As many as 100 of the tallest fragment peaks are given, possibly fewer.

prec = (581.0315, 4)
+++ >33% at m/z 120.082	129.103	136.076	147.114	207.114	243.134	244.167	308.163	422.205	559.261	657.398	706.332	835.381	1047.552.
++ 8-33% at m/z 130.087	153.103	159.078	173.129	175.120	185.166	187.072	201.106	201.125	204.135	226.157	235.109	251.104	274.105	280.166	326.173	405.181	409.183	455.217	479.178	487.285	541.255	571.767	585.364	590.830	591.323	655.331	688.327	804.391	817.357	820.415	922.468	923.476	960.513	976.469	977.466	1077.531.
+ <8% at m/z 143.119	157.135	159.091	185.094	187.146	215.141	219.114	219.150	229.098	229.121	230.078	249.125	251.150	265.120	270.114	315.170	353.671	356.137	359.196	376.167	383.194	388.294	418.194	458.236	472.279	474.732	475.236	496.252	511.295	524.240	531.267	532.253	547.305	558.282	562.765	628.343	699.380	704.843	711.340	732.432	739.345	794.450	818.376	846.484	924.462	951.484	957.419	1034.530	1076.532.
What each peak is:
  147.114 y1 +K
  388.294 y3 +LK
  657.398 y6 +PGD
  794.450 y7 +H
  547.305 y10^2+ +GEL
  590.830 y11^2+ +S
  235.109 b2 +SF
  479.178 b4 +ED
  129.103 y1-H2O
  130.087 y1-NH3
  207.114 a2
  274.105 int(ESG)
  383.194 int(PGDL)
  120.082 immonium F
  136.076 immonium Y
Sequence: SFEDIAADYESGELHPGDLKK
Posterior probability: 0.90
Alternative assignments: -
Mods: none | Molecular formula: C102H153N25O37 | Share of listed intensity explained: 29% | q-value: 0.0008 | Protein match: Tyrosine--tRNA ligase 1, cytoplasmic (At2g33840, Q8S9J2) | Protein positions: 328-348 | Precursor neutral mass: 2320.097 Da

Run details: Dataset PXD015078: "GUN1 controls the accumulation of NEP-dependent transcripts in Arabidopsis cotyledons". The sample is from Arabidopsis thaliana. The sample: strain: Col-0; genotype: wild type; material: seedlings (cotyledons); treatment: none (no lincomycin); time: 6 days after sowing; extract: soluble protein fraction. Digestion of the proteins employed trypsin. Recorded on Q Exactive.